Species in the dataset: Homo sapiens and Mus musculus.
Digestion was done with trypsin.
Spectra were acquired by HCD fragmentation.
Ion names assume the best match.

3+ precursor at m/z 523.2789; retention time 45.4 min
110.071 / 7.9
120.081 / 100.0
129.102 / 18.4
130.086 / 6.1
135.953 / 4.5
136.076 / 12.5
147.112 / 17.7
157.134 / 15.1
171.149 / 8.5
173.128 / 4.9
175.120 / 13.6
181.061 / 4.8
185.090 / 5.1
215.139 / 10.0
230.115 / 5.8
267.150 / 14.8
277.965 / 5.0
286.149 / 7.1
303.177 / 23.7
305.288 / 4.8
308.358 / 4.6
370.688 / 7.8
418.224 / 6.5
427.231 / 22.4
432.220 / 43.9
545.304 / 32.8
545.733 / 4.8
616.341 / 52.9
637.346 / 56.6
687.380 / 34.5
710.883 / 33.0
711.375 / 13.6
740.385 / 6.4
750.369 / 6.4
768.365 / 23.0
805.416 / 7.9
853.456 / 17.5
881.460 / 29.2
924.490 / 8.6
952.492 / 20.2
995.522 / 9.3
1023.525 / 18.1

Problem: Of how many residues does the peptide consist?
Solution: Residues: 13.

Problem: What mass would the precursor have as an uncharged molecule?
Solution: 1566.815 Da [(m/z − 1.00728) × 3].

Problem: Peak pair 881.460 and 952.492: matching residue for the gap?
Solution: Measured gap 71.032 versus residue mass 71.037: a match to alanine (A).

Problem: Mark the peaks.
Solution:
120.081,imm F
175.120,y1
267.150,a2
286.149,y2-NH3
303.177,y2
432.220,y3
545.304,y4
616.341,y5
637.346,y11^2+
687.380,y6
710.883,y12^2+
750.369,b6-H2O
768.365,b6
853.456,a7
881.460,b7
924.490,a8
952.492,b8
1023.525,b9

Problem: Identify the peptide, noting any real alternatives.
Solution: FFTRESLAAIEQR (confidence 99%)